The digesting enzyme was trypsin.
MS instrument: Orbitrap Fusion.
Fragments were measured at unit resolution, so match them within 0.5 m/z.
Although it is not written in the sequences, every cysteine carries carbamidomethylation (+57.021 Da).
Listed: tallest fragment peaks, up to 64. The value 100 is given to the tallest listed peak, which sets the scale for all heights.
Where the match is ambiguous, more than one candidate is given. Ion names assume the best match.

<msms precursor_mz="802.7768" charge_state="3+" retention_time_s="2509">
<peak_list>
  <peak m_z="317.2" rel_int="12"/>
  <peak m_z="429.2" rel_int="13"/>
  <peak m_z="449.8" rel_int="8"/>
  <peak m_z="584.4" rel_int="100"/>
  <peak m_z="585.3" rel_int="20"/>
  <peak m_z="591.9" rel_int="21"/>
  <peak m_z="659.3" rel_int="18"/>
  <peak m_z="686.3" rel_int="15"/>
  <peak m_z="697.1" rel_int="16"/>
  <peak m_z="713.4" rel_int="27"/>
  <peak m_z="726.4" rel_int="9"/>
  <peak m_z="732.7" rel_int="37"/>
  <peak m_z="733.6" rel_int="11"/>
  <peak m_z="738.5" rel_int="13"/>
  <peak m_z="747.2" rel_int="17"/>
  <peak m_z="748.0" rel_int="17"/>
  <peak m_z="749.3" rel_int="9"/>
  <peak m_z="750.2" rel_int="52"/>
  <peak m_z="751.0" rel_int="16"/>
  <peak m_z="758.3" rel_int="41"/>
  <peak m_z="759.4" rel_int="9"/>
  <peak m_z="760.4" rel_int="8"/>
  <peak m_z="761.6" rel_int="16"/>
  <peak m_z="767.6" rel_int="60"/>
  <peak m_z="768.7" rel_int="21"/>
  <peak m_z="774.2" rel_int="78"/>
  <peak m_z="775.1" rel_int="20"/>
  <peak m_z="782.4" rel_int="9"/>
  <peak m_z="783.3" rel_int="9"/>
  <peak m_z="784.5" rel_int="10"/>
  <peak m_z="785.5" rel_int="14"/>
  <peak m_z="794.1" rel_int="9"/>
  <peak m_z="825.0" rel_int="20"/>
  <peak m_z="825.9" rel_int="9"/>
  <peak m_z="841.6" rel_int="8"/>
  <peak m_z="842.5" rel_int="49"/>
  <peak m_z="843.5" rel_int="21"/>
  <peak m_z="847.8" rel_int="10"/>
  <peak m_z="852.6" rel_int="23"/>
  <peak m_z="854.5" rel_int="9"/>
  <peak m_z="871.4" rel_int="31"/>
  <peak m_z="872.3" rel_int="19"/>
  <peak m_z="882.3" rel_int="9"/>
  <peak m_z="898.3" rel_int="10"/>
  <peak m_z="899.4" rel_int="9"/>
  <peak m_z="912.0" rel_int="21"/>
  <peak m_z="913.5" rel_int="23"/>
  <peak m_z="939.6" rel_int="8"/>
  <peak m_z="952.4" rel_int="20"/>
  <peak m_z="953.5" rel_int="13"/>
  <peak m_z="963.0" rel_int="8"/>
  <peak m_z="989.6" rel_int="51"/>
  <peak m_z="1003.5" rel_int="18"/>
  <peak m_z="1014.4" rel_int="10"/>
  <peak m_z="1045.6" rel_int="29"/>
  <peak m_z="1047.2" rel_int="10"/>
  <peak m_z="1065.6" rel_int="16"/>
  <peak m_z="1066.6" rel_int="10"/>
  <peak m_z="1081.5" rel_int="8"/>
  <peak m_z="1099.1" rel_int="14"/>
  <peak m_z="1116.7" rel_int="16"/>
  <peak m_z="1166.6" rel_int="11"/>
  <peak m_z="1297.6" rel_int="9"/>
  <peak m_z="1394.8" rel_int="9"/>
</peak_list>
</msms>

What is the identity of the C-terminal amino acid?
Arginine, written R.

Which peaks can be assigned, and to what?
317.2: y(3) +AAR
584.4: y(6) +PGI
713.4: y(7) +E
842.5: y(8) +E
913.5: y(9) +A
1014.4: y(10) +T
825.0: y(16)^2+
989.6: y(19)^2+ +TEV
429.2: b(4)
659.3: b(6) +TE
758.3: b(7) +V
871.4: b(8) +L
1166.6: b(11) +PVV
697.1: b(13)^2+ +LI
847.8: b(16)^2+ +TAE
912.0: b(17)^2+ +E
1045.6: b(20)^2+ +PGI
1116.7: b(22)^2+ +AA
738.5: b(14)-H2O^2+
774.2: b(15)-H2O^2+
1081.5: b(21)^2+ or y(21)^2+
585.3: y(6) M+1
759.4: b(7) M+1
872.3: b(8) M+1

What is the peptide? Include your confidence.
  DEAITEVLPVVLITAEEPGIAAR 99%

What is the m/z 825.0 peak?
m/z 825.0 is assigned as y(16)^2+, that is, the last 16 residues (LPVVLITAEEPGIAAR), charge 2+.